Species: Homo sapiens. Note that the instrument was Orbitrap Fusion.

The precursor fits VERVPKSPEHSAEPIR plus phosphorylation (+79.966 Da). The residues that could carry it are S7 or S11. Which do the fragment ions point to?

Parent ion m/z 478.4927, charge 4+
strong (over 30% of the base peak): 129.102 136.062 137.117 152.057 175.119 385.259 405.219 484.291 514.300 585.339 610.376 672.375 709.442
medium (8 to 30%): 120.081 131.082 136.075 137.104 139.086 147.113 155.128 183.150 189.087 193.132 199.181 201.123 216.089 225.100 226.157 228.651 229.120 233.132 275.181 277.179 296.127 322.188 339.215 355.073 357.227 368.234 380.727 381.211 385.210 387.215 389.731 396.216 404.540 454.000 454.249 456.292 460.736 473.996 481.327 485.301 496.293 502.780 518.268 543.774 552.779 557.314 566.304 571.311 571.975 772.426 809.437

Localization to S7 is in line with y7^2 at 405.219, y9^2 at 518.268 and y6 at 672.375; localization to S11 is not. Assigned site S7: VERVPKS[Phospho]PEHSAEPIR.

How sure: confident, 99%
Ions assigned:
ion	m/z
y1	175.12
y3	385.26
y3^2	193.13
y4	514.30
y5	585.34
y6	672.38
y7	809.44
y7^2	405.22
y9^2	518.27
b2	229.12
b4	484.29
b6	709.44
y3-NH3	368.23
y4-H2O	496.29
y7-H2O^2	396.22
y8-H2O^2	460.74
y10-H3PO4^2	552.78
b7-H3PO4^2	389.73
b9-H3PO4^2	502.78
b10-H3PO4^2	571.31
a2	201.12
a3	357.23
a4	456.29
p-H3PO4^4	454.00
p-H2O^4	474.00
internal-HS	225.10
internal-PK	226.16
internal-RVPK	481.33
p-H3PO4^4 13C	454.25
b4 13C	485.30